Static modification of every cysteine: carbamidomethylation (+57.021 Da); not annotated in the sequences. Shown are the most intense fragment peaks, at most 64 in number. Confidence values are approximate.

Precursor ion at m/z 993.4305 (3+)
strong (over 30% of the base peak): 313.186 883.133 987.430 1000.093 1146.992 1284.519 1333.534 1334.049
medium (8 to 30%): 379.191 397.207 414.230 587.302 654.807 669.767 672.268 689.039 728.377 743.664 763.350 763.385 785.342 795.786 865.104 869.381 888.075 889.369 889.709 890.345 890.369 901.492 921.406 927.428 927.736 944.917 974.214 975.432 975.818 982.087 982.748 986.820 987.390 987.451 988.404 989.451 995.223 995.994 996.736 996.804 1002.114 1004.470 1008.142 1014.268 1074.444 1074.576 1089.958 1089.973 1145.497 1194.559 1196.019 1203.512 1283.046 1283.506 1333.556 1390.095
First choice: QAITCDLCESTEFDKPQCVEYCPK 0.60
Peak labels: 313.186 is b3 | 397.207 is b4-NH3 | 414.230 is b4 | 654.807 is y10++ | 672.268 is b6-NH3 | 785.342 is b7-NH3 | 889.369 is y21+++ | 889.709 is y21+++ iso1 | 987.430 is parent-H2O+++ | 1074.444 is b9-NH3 | 1145.497 is y18++ | 1283.046 is y20++ | 1333.556 is y21++ | 1390.095 is y22++

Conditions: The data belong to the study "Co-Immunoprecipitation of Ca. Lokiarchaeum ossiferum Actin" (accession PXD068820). Sample: Candidatus Lokiarchaeum ossiferum. Sample conditions: material: formaldehyde-crosslinked cell lysate; treatment: IgG beads (control); extract: immunoprecipitation, on-bead digest. Digest: trypsin. Measured on timsTOF HT.